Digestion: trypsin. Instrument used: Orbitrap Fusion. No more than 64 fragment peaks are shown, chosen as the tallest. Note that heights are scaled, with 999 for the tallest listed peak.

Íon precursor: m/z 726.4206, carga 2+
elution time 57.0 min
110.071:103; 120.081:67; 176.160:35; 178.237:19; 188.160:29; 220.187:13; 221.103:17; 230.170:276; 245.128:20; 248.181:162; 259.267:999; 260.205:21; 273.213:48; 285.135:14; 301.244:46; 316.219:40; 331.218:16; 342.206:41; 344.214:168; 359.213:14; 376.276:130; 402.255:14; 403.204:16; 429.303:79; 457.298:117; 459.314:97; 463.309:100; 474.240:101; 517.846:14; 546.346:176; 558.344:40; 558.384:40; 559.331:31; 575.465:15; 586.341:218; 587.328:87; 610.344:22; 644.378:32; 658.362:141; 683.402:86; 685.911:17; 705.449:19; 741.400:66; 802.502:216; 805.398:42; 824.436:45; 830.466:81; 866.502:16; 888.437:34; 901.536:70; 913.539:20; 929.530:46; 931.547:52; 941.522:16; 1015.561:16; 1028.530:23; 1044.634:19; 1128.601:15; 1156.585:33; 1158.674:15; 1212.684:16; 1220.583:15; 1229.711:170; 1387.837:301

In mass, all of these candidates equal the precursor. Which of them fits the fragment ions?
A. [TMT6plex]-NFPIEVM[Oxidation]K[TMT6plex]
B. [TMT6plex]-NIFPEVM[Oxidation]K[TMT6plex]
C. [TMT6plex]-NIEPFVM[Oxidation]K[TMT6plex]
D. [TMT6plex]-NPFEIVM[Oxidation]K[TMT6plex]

C; [TMT6plex]-NIEPFVM[Oxidation]K[TMT6plex]. In terms of matched b and y ions, the counts are 4 for A, 5 for B, 7 for C and 4 for D.

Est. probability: 0.99
Ions assigned:
y1 +K[TMT6plex] 376.276
y5 866.502
b1 +[TMT6plex]-N 344.214
b2 +I 457.298
b3 +E 586.341
b5 +PF 830.466
b6 +V 929.530
y2-CH4SO 459.314
y3-CH4SO 558.384
y4-CH4SO 705.449
y5-CH4SO 802.502
y6-CH4SO 931.547
y7-CH4SO 1044.634
a1 316.219
a2 429.303
a3 558.344
a6 901.536
imm(F) 120.081
tag ion 230.170